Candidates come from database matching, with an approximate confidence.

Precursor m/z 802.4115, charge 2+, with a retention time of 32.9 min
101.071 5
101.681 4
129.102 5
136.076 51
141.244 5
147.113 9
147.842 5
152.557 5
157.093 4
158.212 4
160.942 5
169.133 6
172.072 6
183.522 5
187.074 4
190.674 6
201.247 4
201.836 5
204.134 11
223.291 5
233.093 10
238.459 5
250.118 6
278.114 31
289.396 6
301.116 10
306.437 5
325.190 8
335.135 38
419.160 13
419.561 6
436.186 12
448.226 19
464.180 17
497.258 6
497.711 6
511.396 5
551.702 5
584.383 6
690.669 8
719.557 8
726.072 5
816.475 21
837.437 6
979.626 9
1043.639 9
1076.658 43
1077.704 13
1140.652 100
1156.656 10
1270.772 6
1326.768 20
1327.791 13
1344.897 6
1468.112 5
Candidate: YNGEPVQIRVPM[+15.9949]GK
Estimated probability: 0.99
Alternative assignments: nothing close
Chemical formula: C70H114N20O21S
Backbone bonds with an ion: 7 of 13
Precursor neutral mass: 1602.808 Da
Stretches of unproven order: Y1-N2, P5-Q7, I8-V10, P11-M12
Fragment annotation:
101.071 5 immonium Q
101.681 4 ?
129.102 5 y1-H2O
136.076 51 immonium Y
141.244 5 ?
147.113 9 y1
147.842 5 ?
152.557 5 ?
157.093 4 ?
158.212 4 ?
160.942 5 ?
169.133 6 ?
172.072 6 NG internal
183.522 5 ?
187.074 4 ?
190.674 6 ?
201.247 4 ?
201.836 5 ?
204.134 11 y2
223.291 5 ?
233.093 10 ?
238.459 5 ?
250.118 6 a2
278.114 31 b2
289.396 6 ?
301.116 10 NGE internal
306.437 5 ?
325.190 8 PVQ internal
335.135 38 b3
419.160 13 ?
419.561 6 ?
436.186 12 a4
448.226 19 y4
464.180 17 b4
497.258 6 ?
497.711 6 ?
511.396 5 ?
551.702 5 ?
584.383 6 ?
690.669 8 ?
719.557 8 ?
726.072 5 ?
816.475 21 y7
837.437 6 ?
979.626 9 ?
1043.639 9 ?
1076.658 43 y10-CH4SO
1077.704 13 ?
1140.652 100 y10
1156.656 10 ?
1270.772 6 ?
1326.768 20 ?
1327.791 13 ?
1344.897 6 ?
1468.112 5 ?

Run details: The sample originates from Homo sapiens. Enzymatic digestion was performed using trypsin. Fragmentation was done with HCD.